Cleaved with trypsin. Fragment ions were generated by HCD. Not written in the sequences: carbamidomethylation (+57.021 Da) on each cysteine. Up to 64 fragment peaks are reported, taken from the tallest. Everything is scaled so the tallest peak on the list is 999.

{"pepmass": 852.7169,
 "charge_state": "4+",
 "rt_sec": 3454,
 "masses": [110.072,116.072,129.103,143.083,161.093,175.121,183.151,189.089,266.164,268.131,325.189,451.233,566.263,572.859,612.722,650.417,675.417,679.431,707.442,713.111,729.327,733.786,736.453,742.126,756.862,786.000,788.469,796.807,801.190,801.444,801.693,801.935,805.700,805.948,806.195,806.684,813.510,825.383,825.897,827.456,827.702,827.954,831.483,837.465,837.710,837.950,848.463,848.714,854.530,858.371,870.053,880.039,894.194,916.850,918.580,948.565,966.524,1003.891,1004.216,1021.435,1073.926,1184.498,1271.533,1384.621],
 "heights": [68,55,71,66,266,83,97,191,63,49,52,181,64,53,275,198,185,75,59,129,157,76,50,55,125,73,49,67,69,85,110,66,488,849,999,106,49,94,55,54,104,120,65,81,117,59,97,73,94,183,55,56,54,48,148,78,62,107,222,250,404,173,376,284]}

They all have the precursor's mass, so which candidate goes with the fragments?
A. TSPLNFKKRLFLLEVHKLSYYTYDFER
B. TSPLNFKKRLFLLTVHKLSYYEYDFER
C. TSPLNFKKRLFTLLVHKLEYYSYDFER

B fits best.

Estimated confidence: firm
Fragment assignments: 175.121 (y1 +R), 451.233 (y3 +FE), 566.263 (y4 +D), 729.327 (y5 +Y), 858.371 (y6 +E), 1021.435 (y7 +Y), 1184.498 (y8 +Y), 1271.533 (y9 +S), 1384.621 (y10 +L), 756.862 (y11^2 +K), 825.383 (y12^2 +H), 916.850 (y21^3), 1073.926 (y25^3), 805.700 (y25^4), 827.456 (y26^4 +S), 189.089 (b2 +TS), 880.039 (b15^2), 948.565 (b16^2 +H), 675.417 (b17^3 +K), 713.111 (b18^3 +L), 742.126 (b19^3 +S), 268.131 (b3-H2O), 161.093 (a2), 848.463 (parent-NH3^4), 325.189 (internal PLN), 110.072 (immonium H), 805.948 (y25^4 isotope), 806.195 (y25^4 2nd isotope), 827.702 (y26^4 isotope), 827.954 (y26^4 2nd isotope), 848.714 (parent-NH3^4 isotope)